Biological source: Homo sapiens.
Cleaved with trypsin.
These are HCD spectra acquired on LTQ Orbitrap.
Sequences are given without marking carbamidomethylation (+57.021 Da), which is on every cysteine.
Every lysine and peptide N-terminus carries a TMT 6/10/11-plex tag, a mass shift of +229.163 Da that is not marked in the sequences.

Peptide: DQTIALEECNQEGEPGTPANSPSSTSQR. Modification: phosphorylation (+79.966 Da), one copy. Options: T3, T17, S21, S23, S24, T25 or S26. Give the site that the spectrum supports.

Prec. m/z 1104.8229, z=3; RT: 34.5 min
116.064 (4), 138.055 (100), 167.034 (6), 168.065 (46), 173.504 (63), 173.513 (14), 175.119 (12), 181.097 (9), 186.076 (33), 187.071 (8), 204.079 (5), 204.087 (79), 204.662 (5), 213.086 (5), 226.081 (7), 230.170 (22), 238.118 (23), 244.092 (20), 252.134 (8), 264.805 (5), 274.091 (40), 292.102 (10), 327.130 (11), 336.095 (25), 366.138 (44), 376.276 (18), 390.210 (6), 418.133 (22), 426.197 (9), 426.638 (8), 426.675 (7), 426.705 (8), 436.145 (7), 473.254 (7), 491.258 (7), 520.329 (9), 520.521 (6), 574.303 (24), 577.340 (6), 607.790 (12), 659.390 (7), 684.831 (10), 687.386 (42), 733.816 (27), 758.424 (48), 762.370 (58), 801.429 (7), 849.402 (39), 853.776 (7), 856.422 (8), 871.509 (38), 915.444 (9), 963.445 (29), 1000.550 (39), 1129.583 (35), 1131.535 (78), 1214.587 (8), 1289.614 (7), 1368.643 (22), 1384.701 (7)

Site assignment: T17 (DQTIALEECNQEGEPGT(ph)PANSPSSTSQR). Looking at y8 at 849.402 and y11 at 1131.535, the match is with T17, not with S21. Evidence: y7 at 762.370, y8 at 849.402 and y11 at 1131.535. Fits T17. Does not fit S23. There is a fit between y7 at 762.370, y8 at 849.402 and y11 at 1131.535 and T17, and none between y7 at 762.370, y8 at 849.402 and y11 at 1131.535 and S24.

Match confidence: 99%
Peaks accounted for: 175.119: y1 | 390.210: y3 | 491.258: y4 | 762.370: y7 | 849.402: y8 | 963.445: y9 | 1131.535: y11 | 733.816: y14 2+ | 473.254: b2 | 574.303: b3 | 687.386: b4 | 758.424: b5 | 871.509: b6 | 1000.550: b7 | 1129.583: b8 | 1289.614: b9 | 607.790: y12-H3PO4 2+ | 1368.643: y14-H3PO4 | 684.831: y14-H3PO4 2+ | 659.390: a4 | 187.071: internal-EG | 336.095: internal-PGT(ph) | 230.170: intact tag